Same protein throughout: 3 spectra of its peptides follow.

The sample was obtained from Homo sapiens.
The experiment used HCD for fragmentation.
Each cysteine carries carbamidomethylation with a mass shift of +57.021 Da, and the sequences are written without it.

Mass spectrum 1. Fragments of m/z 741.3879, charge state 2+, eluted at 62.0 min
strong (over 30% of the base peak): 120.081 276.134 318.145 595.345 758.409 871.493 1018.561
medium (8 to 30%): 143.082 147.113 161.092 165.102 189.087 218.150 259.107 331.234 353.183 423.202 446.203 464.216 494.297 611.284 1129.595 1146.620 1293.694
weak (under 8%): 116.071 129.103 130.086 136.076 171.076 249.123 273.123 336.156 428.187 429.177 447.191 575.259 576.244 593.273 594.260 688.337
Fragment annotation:
m/z 120.081: imm(F)
m/z 129.103: y1-H2O
m/z 130.086: y1-NH3
m/z 136.076: imm(Y)
m/z 147.113: y1
m/z 161.092: a2
m/z 171.076: b2-H2O
m/z 189.087: b2
m/z 218.150: y2
m/z 249.123: int TF
m/z 276.134: int FQ
m/z 318.145: b3-H2O
m/z 331.234: y3
m/z 336.156: b3
m/z 423.202: int FQF
m/z 446.203: b4-H2O
m/z 447.191: b4-NH3
m/z 464.216: b4
m/z 494.297: y4
m/z 593.273: b5-H2O
m/z 594.260: b5-NH3
m/z 595.345: y5
m/z 611.284: b5
m/z 758.409: y6
m/z 871.493: y7
m/z 1018.561: y8
m/z 1129.595: y9-NH3
m/z 1146.620: y9
m/z 1293.694: y10
Leading candidate: STFQFLYTYIAK
Probability correct: 0.99

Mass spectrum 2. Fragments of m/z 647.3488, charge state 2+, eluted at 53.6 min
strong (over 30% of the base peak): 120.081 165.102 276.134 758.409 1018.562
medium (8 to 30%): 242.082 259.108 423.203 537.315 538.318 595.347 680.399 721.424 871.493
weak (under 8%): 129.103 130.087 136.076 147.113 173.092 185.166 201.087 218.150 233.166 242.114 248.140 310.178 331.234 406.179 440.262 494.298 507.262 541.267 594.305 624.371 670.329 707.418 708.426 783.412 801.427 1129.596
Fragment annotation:
m/z 120.081: imm(F)
m/z 129.103: y1-H2O
m/z 130.087: y1-NH3
m/z 136.076: imm(Y)
m/z 147.113: y1
m/z 218.150: y2
m/z 248.140: a2
m/z 259.108: b2-NH3
m/z 276.134: b2
m/z 331.234: y3
m/z 406.179: b3-NH3
m/z 423.203: b3
m/z 494.298: y4
m/z 541.267: int LYTY
m/z 595.347: y5
m/z 758.409: y6
m/z 871.493: y7
m/z 1018.562: y8
m/z 1129.596: y9-NH3
Leading candidate: FQFLYTYIAK
Probability correct: 0.99

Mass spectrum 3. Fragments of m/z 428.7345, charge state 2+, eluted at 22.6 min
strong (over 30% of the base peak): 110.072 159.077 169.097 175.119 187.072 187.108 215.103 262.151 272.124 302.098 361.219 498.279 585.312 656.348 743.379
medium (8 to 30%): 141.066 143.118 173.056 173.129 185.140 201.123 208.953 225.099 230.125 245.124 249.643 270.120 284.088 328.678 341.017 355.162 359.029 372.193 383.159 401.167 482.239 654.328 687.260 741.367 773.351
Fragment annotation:
m/z 110.072: imm(H)
m/z 141.066: int SA-H2O
m/z 159.077: int SA
m/z 169.097: int VS-H2O
m/z 173.129: a2
m/z 175.119: y1
m/z 187.108: int VS
m/z 201.123: b2
m/z 225.099: int SH
m/z 245.124: y2-NH3
m/z 249.643: y4²⁺
m/z 262.151: y2
m/z 328.678: y6²⁺
m/z 361.219: y3
m/z 372.193: y7²⁺
m/z 498.279: y4
m/z 585.312: y5
m/z 656.348: y6
m/z 743.379: y7
Leading candidate: ISASHVSR
Probability correct: 0.99

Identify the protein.
Ropporin-1A (ROPN1, Q9HAT0).

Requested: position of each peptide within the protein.
STFQFLYTYIAK (159-170), FQFLYTYIAK (161-170), ISASHVSR (175-182).

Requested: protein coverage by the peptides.
Sequence coverage is 9% (20 of 212 residues).